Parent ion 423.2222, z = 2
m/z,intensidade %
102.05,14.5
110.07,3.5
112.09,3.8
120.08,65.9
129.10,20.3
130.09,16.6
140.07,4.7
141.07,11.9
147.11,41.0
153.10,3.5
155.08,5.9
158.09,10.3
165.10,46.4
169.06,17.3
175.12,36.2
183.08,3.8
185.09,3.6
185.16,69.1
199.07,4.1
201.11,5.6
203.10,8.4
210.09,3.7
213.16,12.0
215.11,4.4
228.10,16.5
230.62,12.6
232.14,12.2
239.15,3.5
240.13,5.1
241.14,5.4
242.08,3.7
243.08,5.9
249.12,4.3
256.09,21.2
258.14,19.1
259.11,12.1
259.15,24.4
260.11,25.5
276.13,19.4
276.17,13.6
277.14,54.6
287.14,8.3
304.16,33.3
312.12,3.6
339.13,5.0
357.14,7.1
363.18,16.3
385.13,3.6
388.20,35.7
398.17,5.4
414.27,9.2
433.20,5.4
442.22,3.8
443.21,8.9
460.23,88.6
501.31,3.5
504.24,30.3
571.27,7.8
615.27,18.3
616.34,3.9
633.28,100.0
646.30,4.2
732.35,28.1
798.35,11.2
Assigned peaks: {"102.05": "E immonium", "112.09": "R-17 immonium", "158.09": "y1-17", "175.12": "y1", "185.16": "a2", "213.16": "b2", "287.14": "y2-17", "304.16": "y2", "433.20": "y3", "504.24": "y4", "615.27": "y5-18", "633.28": "y5", "732.35": "y6"}
Sequences that fit:
- LVEAEER | very high, 99%
PTMs: none | Formula: C35H60N10O14 | Calculated monoisotopic mass: 844.4290 Da | Precursor mass error: +0.9 ppm | Explained intensity: 33% | Backbone bonds with an ion: 6 of 6 | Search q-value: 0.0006 | Order taken from the database: none

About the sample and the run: The proteins were cleaved with trypsin. The peptides were measured on Orbitrap Fusion Lumos.